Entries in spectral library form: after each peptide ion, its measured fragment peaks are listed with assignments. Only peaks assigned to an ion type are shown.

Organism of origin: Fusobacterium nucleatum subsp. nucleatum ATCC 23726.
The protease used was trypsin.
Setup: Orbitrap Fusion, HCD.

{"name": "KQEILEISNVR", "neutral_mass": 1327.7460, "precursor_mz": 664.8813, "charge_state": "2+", "msms": [[157.109,3,"y1-H2O"],[158.091,7,"y1-NH3"],[175.118,29,"y1"],[201.124,6,"int. IS"],[230.114,4,"int. QE-CO"],[239.150,20,"b2-H2O"],[240.135,24,"b2-NH3"],[243.136,6,"int. EI"],[257.161,21,"b2"],[258.108,13,"int. QE"],[353.185,3,"int. QEI-H2O"],[356.219,4,"int. EIL"],[368.193,10,"b3-H2O"],[369.182,10,"b3-NH3"],[371.195,12,"int. QEI"],[386.203,15,"b3"],[388.235,4,"y3"],[458.242,3,"y4-NH3"],[471.293,9,"a4"],[475.265,22,"y4"],[482.264,5,"b4-NH3"],[499.289,8,"b4"],[571.320,4,"y5-NH3"],[588.348,39,"y5"],[591.826,9,"y10-H2O++"],[656.365,13,"parent-NH3++"],[699.372,4,"y6-H2O"],[717.391,61,"y6"],[741.428,4,"b6"],[813.461,3,"y7-NH3"],[830.475,80,"y7"],[943.557,57,"y8"],[1054.576,7,"y9-H2O"],[1055.590,9,"b9"],[1072.602,100,"y9"],[1182.652,7,"y10-H2O"],[1183.637,18,"y10-NH3"],[1200.661,52,"y10"]]}
Certainty: 0.99

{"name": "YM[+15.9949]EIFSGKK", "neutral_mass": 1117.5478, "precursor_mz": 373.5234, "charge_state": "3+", "msms": [[120.080,98,"imm(F)"],[129.102,100,"y1-H2O"],[130.086,19,"y1-NH3"],[136.075,81,"imm(Y)"],[147.112,29,"y1"],[247.108,11,"b2-CH4SO"],[255.147,2,"int. SGK-H2O"],[257.197,2,"y2-H2O"],[273.157,7,"int. SGK"],[275.209,10,"y2"],[311.107,28,"b2"],[332.231,13,"y3"],[376.152,11,"b3-CH4SO"],[401.252,2,"y4-H2O"],[419.263,31,"y4"],[440.150,29,"b3"],[566.333,16,"y5"]]}
Certainty: 0.99

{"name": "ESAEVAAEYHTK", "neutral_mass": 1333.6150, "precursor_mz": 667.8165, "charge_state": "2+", "msms": [[129.102,23,"y1-H2O"],[136.076,12,"imm(Y)"],[199.071,39,"b2-H2O"],[201.087,69,"int. AE"],[217.082,25,"b2"],[229.119,13,"int. EV"],[270.110,49,"b3-H2O"],[288.118,38,"b3"],[385.220,30,"y3"],[399.152,42,"b4-H2O"],[417.163,22,"b4"],[548.280,33,"y4"],[748.365,61,"y6"],[819.401,100,"y7"],[918.479,44,"y8"]]}
Certainty: 0.99

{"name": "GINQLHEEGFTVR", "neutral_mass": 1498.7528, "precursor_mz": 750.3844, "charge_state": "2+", "msms": [[143.117,21,"a2"],[158.092,2,"y1-NH3"],[171.112,14,"b2"],[175.118,17,"y1"],[243.109,35,"int. NQ"],[251.150,3,"int. LH"],[257.162,3,"a3"],[267.109,5,"int. HE"],[274.189,3,"y2"],[285.156,18,"b3"],[356.194,7,"int. INQ"],[358.215,3,"y3-NH3"],[375.236,5,"y3"],[395.207,3,"b4-H2O"],[396.185,6,"b4-NH3"],[413.216,16,"b4"],[487.740,22,"y8++"],[509.273,3,"b5-NH3"],[522.301,3,"y4"],[526.300,5,"b5"],[544.285,6,"y9++"],[579.327,26,"y5"],[599.303,6,"y10-H2O++"],[599.802,9,"y10-NH3++"],[608.314,3,"y10++"],[635.361,6,"a6"],[645.357,2,"b6-H2O"],[646.326,2,"b6-NH3"],[656.822,5,"y11-NH3++"],[663.351,9,"b6"],[665.335,13,"y11++"],[690.359,3,"y6-H2O"],[708.371,32,"y6"],[741.377,2,"parent-H2O++"],[741.877,9,"parent-NH3++"],[792.407,5,"b7"],[819.401,6,"y7-H2O"],[820.391,3,"y7-NH3"],[837.414,57,"y7"],[921.442,3,"b8"],[956.462,3,"y8-H2O"],[957.450,7,"y8-NH3"],[974.473,100,"y8"],[1087.558,36,"y9"],[1197.619,2,"y10-H2O"],[1198.584,4,"y10-NH3"],[1215.613,8,"y10"],[1226.580,2,"b11"],[1329.651,6,"y11"]]}
Certainty: 0.99

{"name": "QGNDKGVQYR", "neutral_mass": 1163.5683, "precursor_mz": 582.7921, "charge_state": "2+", "msms": [[168.078,11,"b2-H2O"],[169.059,7,"b2-NH3"],[175.119,12,"y1"],[186.089,7,"b2"],[244.129,8,"int. DK"],[282.119,7,"b3-H2O"],[283.108,18,"b3-NH3"],[338.188,14,"y2"],[397.149,16,"b4-H2O"],[398.138,9,"b4-NH3"],[449.212,7,"y3-NH3"],[466.243,21,"y3"],[490.260,10,"y8++"],[573.790,62,"parent-H2O++"],[574.286,100,"parent-NH3++"],[622.332,96,"y5"],[750.425,33,"y6"],[865.467,14,"y7"],[1036.523,10,"y9"]]}
Certainty: 0.99